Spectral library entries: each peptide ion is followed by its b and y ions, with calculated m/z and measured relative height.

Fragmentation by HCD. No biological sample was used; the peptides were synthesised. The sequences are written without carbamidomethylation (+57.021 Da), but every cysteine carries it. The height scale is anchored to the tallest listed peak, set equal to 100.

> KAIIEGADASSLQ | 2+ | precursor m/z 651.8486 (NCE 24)
147.076	100	y1
260.160	30	y2
313.223	6	b3
347.193	7	y3
426.307	11	b4
434.225	5	y4
435.240	7	b9^2
478.756	2	b10^2
505.262	2	y5
522.272	3	b11^2
555.350	8	b5
578.814	2	b12^2
612.372	2	b6
620.289	3	y6
683.409	7	b7
748.347	3	y8
798.436	6	b8
869.473	9	b9
877.390	5	y9
956.505	11	b10
990.474	3	y10
1043.537	29	b11
1156.621	49	b12

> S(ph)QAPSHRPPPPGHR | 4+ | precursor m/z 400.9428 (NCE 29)
156.593	3	y2^2
175.119	16	y1
233.630	3	y4^2
282.156	4	y5^2
296.064	3	b2
312.178	9	y2
330.682	6	y6^2
350.862	9	y9^3
369.199	38	y3
379.872	5	y10^3
412.223	68	y11^3
435.902	22	y12^3
457.259	13	y8^2
466.252	100	y4
525.789	22	y9^2
563.305	16	y5
569.305	61	y10^2
617.831	26	y11^2
660.358	6	y6
757.410	10	y7

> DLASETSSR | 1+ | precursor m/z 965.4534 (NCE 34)
175.119	32	y1
229.118	15	b2
262.151	8	y2
300.155	18	b3
349.183	9	y3
450.231	40	y4
516.230	5	b5
579.273	4	y5
617.278	7	b6
666.305	5	y6
704.310	2	b7
737.342	6	y7
850.427	100	y8

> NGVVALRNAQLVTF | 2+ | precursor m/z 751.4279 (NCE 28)
166.086	18	y1
172.072	20	b2
267.134	95	y2
271.140	66	b3
366.202	8	y3
370.208	14	b4
441.246	5	b5
448.259	6	b9^2
479.286	4	y4
512.288	100	b10^2
554.330	4	b6
568.830	69	b11^2
607.345	2	y5
618.365	6	b12^2
668.888	21	b13^2
710.431	8	b7
824.474	4	b8
895.511	17	b9
948.526	6	y8
1023.569	64	b10
1061.610	7	y9
1132.647	16	y10
1136.653	60	b11
1231.716	22	y11
1235.722	68	b12

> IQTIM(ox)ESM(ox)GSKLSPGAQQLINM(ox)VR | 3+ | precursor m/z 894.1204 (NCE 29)
175.119	21	y1
242.150	100	b2
274.187	10	y2
343.198	56	b3
381.221	3	y6^2
421.223	6	y3
456.282	4	b4
535.266	38	y4
603.317	6	b5
621.835	67	y11^2
648.350	43	y5
665.351	15	y12^2
719.849	3	b13^2
732.360	4	b6
761.434	34	y6
785.940	4	y14^2
819.392	3	b7
832.405	6	b16^2
857.967	9	y16^2
889.492	39	y7
931.485	7	y17^2
960.464	2	b18^2
975.001	22	y18^2
1017.551	22	y8
1023.449	2	b9
1039.522	15	y19^2
1073.548	4	b20^2
1088.588	6	y9
1113.040	27	y20^2
1145.609	13	y10
1169.582	10	y21^2
1204.087	3	b22^2
1220.106	37	y22^2
1242.662	70	y11
1253.621	3	b23^2
1329.694	30	y12
1351.660	4	b12
1438.692	7	b13
1442.778	12	y13

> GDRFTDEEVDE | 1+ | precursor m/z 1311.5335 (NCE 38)
148.060	3	y1
173.056	28	b2
263.087	6	y2
329.157	52	b3
362.156	3	y3
476.225	8	b4
577.273	8	b5
692.300	100	b6
821.342	13	b7
950.385	22	b8
1049.453	4	b9
1139.485	16	y9
1164.480	22	b10

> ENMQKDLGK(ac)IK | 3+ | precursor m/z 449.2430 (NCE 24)
147.113	8	y1
244.093	4	b2
244.166	5	y4^2
260.197	11	y2
300.708	4	y5^2
422.269	25	y7^2
430.302	9	y3
486.298	14	y8^2
487.324	100	y4
551.818	35	y9^2
600.408	16	y5
608.840	13	y10^2
715.435	14	y6
746.314	4	b6
843.530	4	y7
916.419	1	b8

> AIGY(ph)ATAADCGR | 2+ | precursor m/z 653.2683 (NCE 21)
175.119	4	y1
185.128	19	b2
232.140	12	y2
242.150	5	b3
392.171	11	y3
485.180	31	b4
507.198	52	y4
556.217	26	b5
561.208	100	y10^2
578.235	39	y5
617.750	19	y11^2
649.272	32	y6
657.264	11	b6
728.302	18	b7
750.320	33	y7
799.339	26	b8
821.357	35	y8
1074.396	5	b10
1121.408	62	y10

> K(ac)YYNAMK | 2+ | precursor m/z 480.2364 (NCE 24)
147.113	25	y1
278.153	11	y2
334.176	25	b2
349.190	8	y3
463.233	14	y4
497.239	6	b3
626.297	100	y5
682.320	17	b5
789.360	46	y6
813.360	2	b6

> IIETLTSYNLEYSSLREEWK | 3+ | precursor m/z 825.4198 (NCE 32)
147.113	17	y1
227.175	100	b2
333.192	45	y2
356.218	21	b3
457.266	28	b4
591.277	5	y4
747.378	8	y5
777.383	17	y12^2
858.915	22	y13^2
860.462	15	y6
902.431	44	y14^2
947.495	18	y7
952.955	97	y15^2
1009.497	39	y16^2
1034.526	38	y8
1035.536	19	b9
1060.021	28	y17^2
1124.542	59	y18^2
1181.084	7	y19^2
1197.590	50	y9
1326.632	38	y10
1439.717	15	y11
1440.726	9	b12

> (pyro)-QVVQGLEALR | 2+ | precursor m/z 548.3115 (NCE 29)
175.119	20	y1
211.108	6	b2
288.203	11	y2
310.176	23	b3
359.240	18	y3
393.727	16	y7^2
438.235	9	b4
443.261	9	y8^2
488.283	36	y4
495.256	22	b5
601.367	12	y5
658.388	100	y6
786.447	31	y7

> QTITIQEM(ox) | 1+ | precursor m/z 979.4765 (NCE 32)
166.053	100	y1
230.114	73	b2
295.096	68	y2
343.198	98	b3
423.154	91	y3
444.245	68	b4
536.238	30	y4
637.286	23	y5

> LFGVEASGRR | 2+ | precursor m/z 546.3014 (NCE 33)
175.119	3	y1
261.160	3	b2
273.659	1	y5^2
318.181	3	b3
416.225	4	y8^2
489.759	6	y9^2
546.292	100	b5
675.353	3	y6
831.443	2	y8
917.484	1	b9